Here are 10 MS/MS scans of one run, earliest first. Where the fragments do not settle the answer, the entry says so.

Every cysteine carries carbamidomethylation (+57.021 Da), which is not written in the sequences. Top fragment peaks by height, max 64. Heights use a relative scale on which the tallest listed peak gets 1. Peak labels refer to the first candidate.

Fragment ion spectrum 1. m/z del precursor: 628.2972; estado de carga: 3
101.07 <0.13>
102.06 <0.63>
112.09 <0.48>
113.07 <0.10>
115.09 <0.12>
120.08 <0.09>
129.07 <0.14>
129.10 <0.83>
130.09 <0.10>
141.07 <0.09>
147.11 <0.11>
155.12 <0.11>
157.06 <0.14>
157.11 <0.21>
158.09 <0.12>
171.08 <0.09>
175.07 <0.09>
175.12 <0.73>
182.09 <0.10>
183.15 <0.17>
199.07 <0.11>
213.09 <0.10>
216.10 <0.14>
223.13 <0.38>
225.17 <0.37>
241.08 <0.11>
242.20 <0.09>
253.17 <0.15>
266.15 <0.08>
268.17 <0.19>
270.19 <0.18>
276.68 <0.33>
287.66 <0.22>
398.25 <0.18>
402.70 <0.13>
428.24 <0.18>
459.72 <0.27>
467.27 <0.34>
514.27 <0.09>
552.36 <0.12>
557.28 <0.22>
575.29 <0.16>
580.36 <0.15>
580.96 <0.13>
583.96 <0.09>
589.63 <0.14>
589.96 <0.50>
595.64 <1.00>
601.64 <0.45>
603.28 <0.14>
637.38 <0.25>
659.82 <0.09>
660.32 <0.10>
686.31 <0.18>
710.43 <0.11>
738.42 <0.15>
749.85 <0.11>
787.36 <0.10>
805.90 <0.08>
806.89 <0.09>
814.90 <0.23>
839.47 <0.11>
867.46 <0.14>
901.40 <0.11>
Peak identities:
ion	m/z
imm Q	101.07
imm E	102.06
imm R-NH3	112.09
y1-H2O+	157.11
y1-NH3+	158.09
y1+	175.12
internal NT	216.10
y3++	223.13
a2+	242.20
b2-NH3+	253.17
b2+	270.19
y4++	287.66
b3+	398.25
y6++	402.70
y3-NH3+	428.24
y7++	459.72
b4-H3PO4+	467.27
y4-NH3+	557.28
b5-H3PO4+	580.36
precursor-H3PO4+++	595.64
y10++	603.28
b6-H3PO4+	637.38
y11++	659.82
b5-H2O+	660.32
y5-NH3+	686.31
b7-H3PO4+	738.42
y6-NH3+	787.36
b14-H3PO4++	805.90
y14-H3PO4++	814.90
b8-H3PO4+	867.46
First choice: RLQS(ph)IGTENTEENRR [firm]

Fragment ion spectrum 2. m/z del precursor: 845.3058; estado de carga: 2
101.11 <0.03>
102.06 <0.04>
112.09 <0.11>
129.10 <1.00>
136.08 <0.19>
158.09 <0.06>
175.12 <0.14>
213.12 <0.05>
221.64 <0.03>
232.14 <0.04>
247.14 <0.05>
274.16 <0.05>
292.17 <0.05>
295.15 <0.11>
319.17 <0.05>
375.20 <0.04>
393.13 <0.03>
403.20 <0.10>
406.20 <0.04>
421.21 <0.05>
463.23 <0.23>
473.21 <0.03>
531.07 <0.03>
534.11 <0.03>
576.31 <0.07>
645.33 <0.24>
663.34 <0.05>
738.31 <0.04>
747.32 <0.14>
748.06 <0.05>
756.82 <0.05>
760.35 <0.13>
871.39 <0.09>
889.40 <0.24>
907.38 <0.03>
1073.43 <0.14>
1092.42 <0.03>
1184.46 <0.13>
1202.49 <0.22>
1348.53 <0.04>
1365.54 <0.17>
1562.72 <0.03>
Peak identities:
ion	m/z
a1+	101.11
imm E	102.06
imm R-NH3	112.09
imm Y	136.08
y1-NH3+	158.09
y1+	175.12
y2+	232.14
b2-H2O+	274.16
b2+	292.17
y3+	319.17
b3-H2O+	403.20
y4+	406.20
b3+	421.21
y5+	463.23
y6+	576.31
y7-H3PO4+	645.33
y8-H3PO4+	760.35
y9-H3PO4+	889.40
First choice: KYES(ph)DEDS(ph)LGSSGR [firm]

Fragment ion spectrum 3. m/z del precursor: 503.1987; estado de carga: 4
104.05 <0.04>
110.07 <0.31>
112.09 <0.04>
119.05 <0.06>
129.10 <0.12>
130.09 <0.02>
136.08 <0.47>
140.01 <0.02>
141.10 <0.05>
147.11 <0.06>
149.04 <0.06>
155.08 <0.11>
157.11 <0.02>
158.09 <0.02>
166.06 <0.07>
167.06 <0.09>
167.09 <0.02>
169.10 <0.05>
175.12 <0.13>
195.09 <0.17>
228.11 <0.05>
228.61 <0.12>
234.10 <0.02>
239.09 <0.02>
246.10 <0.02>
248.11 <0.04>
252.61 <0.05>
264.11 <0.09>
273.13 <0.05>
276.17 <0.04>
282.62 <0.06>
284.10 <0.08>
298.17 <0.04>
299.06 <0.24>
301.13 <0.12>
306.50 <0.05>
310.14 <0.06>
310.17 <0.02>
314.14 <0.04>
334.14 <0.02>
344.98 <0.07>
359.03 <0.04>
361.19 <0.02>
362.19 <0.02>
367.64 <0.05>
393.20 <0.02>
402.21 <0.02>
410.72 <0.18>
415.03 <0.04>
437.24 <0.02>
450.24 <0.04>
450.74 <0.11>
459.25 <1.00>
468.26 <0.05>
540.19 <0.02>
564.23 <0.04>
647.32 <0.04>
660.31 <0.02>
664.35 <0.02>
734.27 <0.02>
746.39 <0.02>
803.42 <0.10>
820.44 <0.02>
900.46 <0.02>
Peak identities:
ion	m/z
imm M	104.05
imm H	110.07
imm R-NH3	112.09
imm Y	136.08
internal PG	155.08
y1-H2O+	157.11
y1-NH3+	158.09
internal HG-CO	167.09
y1+	175.12
internal HG	195.09
b4++	248.11
a2+	273.13
y2+	276.17
b5-H3PO4++	282.62
y4++	298.17
b2+	301.13
y7-H3PO4++	410.72
y8-H3PO4++	459.25
b5-H3PO4+	564.23
y5-H3PO4+	664.35
y7-H3PO4+	820.44
First choice: YHGHS(ph)MSDPGVS(ph)YRTR [good]; else YHGHSMS(ph)DPGVS(ph)YRTR [speculative]
Positional isomers that this scan does not fully resolve.

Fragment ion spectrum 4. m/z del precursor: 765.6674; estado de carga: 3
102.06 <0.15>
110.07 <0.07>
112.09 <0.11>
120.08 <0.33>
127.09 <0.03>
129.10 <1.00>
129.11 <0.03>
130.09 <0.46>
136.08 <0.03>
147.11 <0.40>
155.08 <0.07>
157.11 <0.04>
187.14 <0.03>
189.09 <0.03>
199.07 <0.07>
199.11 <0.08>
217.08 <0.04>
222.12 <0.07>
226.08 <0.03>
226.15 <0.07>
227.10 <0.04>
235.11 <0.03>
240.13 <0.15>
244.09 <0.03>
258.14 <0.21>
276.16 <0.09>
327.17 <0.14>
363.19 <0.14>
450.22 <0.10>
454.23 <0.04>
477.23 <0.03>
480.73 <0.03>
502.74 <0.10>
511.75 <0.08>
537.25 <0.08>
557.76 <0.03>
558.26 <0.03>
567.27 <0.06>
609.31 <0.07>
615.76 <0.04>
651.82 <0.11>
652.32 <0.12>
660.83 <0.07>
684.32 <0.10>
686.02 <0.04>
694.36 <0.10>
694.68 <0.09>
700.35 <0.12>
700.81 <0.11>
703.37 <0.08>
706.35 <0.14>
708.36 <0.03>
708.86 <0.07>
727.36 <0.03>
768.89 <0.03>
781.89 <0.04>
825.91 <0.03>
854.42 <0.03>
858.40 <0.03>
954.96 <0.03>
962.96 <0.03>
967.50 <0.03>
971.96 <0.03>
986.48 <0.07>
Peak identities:
ion	m/z
imm E	102.06
imm H	110.07
imm R-NH3	112.09
imm F	120.08
y1-H2O+	129.10
a1+	129.11
y1-NH3+	130.09
y1+	147.11
y2-H2O+	258.14
y2+	276.16
b3-H3PO4+	327.17
y3+	363.19
y4+	450.22
y5+	537.25
b11-H3PO4++	615.76
y6+	684.32
b13-H3PO4++	700.81
y8+	854.42
y9+	967.50
First choice: RTS(ph)GHGSRNS(ph)QLGIFSSSEK [speculative]; else RTS(ph)GHGS(ph)RNSQLGIFSSSEK [speculative]; else RT(ph)SGHGSRNS(ph)QLGIFSSSEK [speculative]; else RTSGHGS(ph)RNS(ph)QLGIFSSSEK [speculative]
Positional isomers that this scan does not fully resolve.

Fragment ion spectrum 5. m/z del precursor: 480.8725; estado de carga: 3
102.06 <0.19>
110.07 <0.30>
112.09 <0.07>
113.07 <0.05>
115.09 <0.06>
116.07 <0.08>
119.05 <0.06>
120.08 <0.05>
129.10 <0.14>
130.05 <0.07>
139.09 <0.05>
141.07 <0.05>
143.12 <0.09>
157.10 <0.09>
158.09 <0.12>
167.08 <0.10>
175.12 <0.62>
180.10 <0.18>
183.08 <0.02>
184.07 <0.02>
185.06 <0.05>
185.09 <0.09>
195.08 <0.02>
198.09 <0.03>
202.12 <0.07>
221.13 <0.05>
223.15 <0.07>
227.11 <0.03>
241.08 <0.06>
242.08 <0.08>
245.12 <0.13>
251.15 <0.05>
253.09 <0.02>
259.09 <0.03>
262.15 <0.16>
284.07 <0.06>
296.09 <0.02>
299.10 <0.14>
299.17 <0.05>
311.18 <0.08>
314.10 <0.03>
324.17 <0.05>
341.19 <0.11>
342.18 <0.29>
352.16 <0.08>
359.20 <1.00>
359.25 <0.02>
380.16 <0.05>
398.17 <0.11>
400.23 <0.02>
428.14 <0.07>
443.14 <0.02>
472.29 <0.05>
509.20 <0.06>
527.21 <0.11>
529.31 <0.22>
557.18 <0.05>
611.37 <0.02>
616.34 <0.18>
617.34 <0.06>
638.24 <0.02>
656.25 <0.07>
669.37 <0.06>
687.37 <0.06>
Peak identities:
ion	m/z
imm E	102.06
imm R-NH3	112.09
a2+	129.10
b2-H2O+	139.09
b2+	157.10
y1-NH3+	158.09
internal PS-H2O	167.08
y1+	175.12
y3++	180.10
internal PS	185.09
internal EE-H2O	241.08
y2-NH3+	245.12
internal EE	259.09
y2+	262.15
y3-H2O+	341.19
y3-NH3+	342.18
y3+	359.20
b5-H3PO4+	398.17
y4+	472.29
b6-H3PO4+	527.21
y5+	529.31
y6+	616.34
b7-H3PO4+	656.25
y7-H2O+	669.37
y7+	687.37
First choice: VGGS(ph)DEEASGIPSR [firm]

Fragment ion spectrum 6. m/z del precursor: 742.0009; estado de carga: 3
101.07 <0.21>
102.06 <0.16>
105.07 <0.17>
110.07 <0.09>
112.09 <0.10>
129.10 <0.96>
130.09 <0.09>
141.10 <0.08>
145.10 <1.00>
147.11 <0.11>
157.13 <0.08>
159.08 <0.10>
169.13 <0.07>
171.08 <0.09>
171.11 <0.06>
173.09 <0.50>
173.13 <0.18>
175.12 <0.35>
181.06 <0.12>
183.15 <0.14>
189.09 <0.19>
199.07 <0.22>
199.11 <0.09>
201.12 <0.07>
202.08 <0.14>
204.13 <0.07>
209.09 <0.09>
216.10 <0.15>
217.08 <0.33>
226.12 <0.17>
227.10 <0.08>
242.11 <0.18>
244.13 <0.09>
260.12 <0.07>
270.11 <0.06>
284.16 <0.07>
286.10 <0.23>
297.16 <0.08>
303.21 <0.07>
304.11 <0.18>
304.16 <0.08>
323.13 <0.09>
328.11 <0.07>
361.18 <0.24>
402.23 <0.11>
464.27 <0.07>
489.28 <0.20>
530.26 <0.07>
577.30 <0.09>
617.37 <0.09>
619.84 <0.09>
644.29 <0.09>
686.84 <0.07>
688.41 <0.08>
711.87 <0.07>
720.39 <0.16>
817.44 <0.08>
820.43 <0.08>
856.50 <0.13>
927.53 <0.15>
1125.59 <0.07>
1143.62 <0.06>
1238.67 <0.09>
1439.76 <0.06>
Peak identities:
ion	m/z
imm E	102.06
imm R-NH3	112.09
a2+	145.10
b2+	173.09
y1+	175.12
b3-H2O+	242.11
b3+	260.12
internal SES-H2O	286.10
internal SES	304.11
y2+	304.16
y3+	361.18
y9-H3PO4++	464.27
y4+	489.28
y5+	617.37
y8-H3PO4+	856.50
y9-H3PO4+	927.53
First choice: TASESIS(ph)NLSEAGS(ph)IKKGER [tentative]; else TASES(ph)ISNLSEAGS(ph)IKKGER [speculative]; else TASESISNLS(ph)EAGS(ph)IKKGER [speculative]
Positional isomers that this scan does not fully resolve.

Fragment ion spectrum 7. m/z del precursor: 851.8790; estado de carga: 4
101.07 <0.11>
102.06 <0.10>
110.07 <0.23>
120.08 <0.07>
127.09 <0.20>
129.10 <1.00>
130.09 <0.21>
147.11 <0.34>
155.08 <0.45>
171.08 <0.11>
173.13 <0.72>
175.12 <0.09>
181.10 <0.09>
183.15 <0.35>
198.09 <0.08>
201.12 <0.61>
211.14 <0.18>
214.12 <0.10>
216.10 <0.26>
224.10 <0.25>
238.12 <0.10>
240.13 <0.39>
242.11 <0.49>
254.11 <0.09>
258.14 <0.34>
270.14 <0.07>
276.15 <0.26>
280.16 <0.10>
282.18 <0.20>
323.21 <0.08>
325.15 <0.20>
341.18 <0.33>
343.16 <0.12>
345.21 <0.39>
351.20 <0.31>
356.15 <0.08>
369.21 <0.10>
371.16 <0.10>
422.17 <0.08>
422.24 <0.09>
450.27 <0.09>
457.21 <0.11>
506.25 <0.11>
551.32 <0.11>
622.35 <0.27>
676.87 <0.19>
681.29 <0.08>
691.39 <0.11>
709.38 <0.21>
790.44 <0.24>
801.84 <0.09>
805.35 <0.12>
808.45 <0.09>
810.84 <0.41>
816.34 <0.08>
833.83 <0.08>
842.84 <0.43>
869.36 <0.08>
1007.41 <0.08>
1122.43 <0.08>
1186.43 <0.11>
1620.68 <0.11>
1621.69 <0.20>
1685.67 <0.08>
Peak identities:
ion	m/z
imm E	102.06
y1-H2O+	129.10
y1-NH3+	130.09
y1+	147.11
a2+	173.13
b2+	201.12
internal PGS-H2O	224.10
b3-H2O+	240.13
internal PGS	242.11
b3+	258.14
y2+	276.15
internal PIA	282.18
b4-H3PO4+	341.18
internal PGST	343.16
internal PIAS	369.21
internal PGSE	371.16
internal PGSTN	457.21
y4+	506.25
b6-H3PO4+	551.32
b7-H3PO4+	622.35
b8-H3PO4+	709.38
b9-H3PO4+	808.45
y15-CH4SO++	810.84
y15-H2O++	833.83
y15++	842.84
y7+	869.36
y9-CH4SO+	1007.41
b32-H2O++	1620.68
First choice: TVGT(ph)PIASVPGSTNTGTVPGSEKDSDSM(ox)ETEEK [tentative]; else T(ph)VGTPIASVPGSTNTGTVPGSEKDSDSM(ox)ETEEK [speculative]; else TVGTPIAS(ph)VPGSTNTGTVPGSEKDSDSM(ox)ETEEK [speculative]; else TVGTPIASVPGS(ph)TNTGTVPGSEKDSDSM(ox)ETEEK [speculative]
Positional isomers that this scan does not fully resolve.

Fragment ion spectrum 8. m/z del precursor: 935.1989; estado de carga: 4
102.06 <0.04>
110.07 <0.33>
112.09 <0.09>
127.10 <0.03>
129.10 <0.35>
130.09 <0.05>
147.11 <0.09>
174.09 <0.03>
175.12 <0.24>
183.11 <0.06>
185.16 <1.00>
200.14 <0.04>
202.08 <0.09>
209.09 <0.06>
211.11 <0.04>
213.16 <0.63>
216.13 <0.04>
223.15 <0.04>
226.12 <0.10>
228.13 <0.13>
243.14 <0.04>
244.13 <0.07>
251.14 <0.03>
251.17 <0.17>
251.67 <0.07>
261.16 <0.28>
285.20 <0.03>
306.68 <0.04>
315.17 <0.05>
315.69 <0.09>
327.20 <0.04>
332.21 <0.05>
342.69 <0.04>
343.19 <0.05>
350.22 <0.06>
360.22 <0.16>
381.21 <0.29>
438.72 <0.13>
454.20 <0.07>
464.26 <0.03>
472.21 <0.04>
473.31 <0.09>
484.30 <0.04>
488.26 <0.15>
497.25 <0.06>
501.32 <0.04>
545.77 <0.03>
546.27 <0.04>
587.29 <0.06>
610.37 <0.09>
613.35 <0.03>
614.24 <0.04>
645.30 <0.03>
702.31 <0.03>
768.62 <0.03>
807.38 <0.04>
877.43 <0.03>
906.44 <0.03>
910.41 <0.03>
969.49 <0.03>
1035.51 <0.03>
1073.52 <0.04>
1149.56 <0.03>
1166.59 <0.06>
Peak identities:
ion	m/z
imm E	102.06
imm H	110.07
imm R-NH3	112.09
y1-H2O+	129.10
y1-NH3+	130.09
y1+	147.11
a2+	185.16
internal IN-CO	200.14
b2+	213.16
internal SK	216.13
internal IN	228.13
y2-H2O+	243.14
y2-NH3+	244.13
y2+	261.16
internal RK	285.20
internal VIN	327.20
y3-NH3+	343.19
internal VHL	350.22
y3+	360.22
internal HLVN	464.26
y4+	473.31
y5+	610.37
b15-NH3++	807.38
y10-H3PO4+	1166.59
First choice: LVINS(ph)GNGAVEDRKPSGLNGEASKS(ph)QEMVHLVNK [speculative]; else LVINSGNGAVEDRKPS(ph)GLNGEASKS(ph)QEMVHLVNK [speculative]; else LVINSGNGAVEDRKPSGLNGEAS(ph)KS(ph)QEMVHLVNK [speculative]; else LVINS(ph)GNGAVEDRKPSGLNGEAS(ph)KSQEMVHLVNK [speculative]
Positional isomers that this scan does not fully resolve.

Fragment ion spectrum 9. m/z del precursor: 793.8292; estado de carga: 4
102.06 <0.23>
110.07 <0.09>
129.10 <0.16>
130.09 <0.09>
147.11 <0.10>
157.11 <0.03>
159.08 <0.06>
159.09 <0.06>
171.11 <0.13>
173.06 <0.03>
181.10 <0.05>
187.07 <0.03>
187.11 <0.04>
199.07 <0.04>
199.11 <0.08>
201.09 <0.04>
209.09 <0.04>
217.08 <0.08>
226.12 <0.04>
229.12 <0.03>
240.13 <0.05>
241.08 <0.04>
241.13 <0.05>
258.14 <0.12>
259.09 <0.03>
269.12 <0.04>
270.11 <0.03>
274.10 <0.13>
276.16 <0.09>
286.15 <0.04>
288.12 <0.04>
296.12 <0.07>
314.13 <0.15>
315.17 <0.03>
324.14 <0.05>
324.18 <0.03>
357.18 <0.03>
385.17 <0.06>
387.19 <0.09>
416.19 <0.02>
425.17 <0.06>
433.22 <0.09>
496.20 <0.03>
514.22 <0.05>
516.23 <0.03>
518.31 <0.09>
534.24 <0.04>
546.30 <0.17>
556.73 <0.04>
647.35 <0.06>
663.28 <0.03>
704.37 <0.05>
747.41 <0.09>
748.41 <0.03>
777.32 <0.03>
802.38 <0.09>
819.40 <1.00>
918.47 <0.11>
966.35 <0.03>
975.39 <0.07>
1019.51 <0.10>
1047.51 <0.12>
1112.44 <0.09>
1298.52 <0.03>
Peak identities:
ion	m/z
imm E	102.06
imm H	110.07
y1-H2O+	129.10
y1-NH3+	130.09
y1+	147.11
internal TG	159.08
imm W	159.09
internal PT-CO	171.11
internal GD	173.06
internal PT-H2O	181.10
internal DA	187.07
internal TD-H2O	199.07
internal PT	199.11
internal AE	201.09
internal TD	217.08
internal VE	229.12
internal EE-H2O	241.08
y2-H2O+	258.14
internal EE	259.09
b2-NH3+	269.12
internal TDA-H2O	270.11
internal TGD	274.10
y2+	276.16
b2+	286.15
internal TDA	288.12
internal PTD-H2O	296.12
internal PTD	314.13
b5-H2O++	315.17
internal WH	324.14
b5++	324.18
y3-H2O+	387.19
b3-NH3+	416.19
b3+	433.22
internal PTDAE	514.22
y4-H2O+	516.23
a4+	518.31
y4+	534.24
b4+	546.30
y9-H3PO4++	556.73
b5+	647.35
y5+	663.28
b6+	704.37
y6+	777.32
b7-NH3+	802.38
b7+	819.40
b8+	918.47
y8-H3PO4+	975.39
a9+	1019.51
b9+	1047.51
y9-H3PO4+	1112.44
y10-H3PO4+	1298.52
First choice: REFITGDVEPTDAESEWHS(ph)ENEEEEK [firm]

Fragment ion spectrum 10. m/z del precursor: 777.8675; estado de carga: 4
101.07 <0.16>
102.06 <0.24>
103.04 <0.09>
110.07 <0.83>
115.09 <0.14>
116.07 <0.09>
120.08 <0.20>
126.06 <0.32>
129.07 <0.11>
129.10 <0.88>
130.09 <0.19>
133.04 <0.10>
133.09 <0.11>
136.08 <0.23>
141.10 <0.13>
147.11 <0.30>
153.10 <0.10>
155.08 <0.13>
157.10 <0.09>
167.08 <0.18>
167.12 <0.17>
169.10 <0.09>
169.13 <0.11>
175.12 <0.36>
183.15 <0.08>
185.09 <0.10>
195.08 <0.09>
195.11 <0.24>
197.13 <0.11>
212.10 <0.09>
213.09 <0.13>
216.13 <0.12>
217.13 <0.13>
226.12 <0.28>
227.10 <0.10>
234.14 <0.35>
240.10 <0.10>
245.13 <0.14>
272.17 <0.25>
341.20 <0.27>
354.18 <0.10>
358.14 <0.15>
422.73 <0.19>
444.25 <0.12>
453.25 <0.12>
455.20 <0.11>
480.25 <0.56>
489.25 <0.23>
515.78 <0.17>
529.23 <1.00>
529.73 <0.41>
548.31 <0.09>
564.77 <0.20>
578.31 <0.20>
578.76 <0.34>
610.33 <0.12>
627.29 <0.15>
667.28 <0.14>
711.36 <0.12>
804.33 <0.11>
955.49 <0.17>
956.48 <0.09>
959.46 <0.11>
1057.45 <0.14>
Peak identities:
ion	m/z
imm E	102.06
imm H	110.07
imm F	120.08
y1-H2O+	129.10
y1-NH3+	130.09
imm Y	136.08
y1+	147.11
internal PP-CO	167.12
internal VP-CO	169.13
internal PD-CO	185.09
internal PP	195.11
internal VP	197.13
internal PD	213.09
y2-H2O+	216.13
internal PF-CO	217.13
internal EP	227.10
y2+	234.14
internal PF	245.13
a2+	272.17
b5-H3PO4++	341.20
internal PME	358.14
b6-H3PO4++	422.73
internal PPME	455.20
b7-H3PO4++	480.25
b7++	529.23
y5+	548.31
b9-H3PO4++	578.31
b8++	578.76
b9++	627.29
internal PPMEPD	667.28
y6+	711.36
y8+	955.49
b7+	1057.45
First choice: IWRRS(ph)YDVPPPPMEPDHPFYSNISK [good]

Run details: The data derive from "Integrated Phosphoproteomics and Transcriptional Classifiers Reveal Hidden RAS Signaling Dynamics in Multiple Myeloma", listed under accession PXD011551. The biological material was derived from Homo sapiens. Proteolysis: trypsin. Peptides were fragmented with HCD and the spectra were recorded on Q Exactive Plus.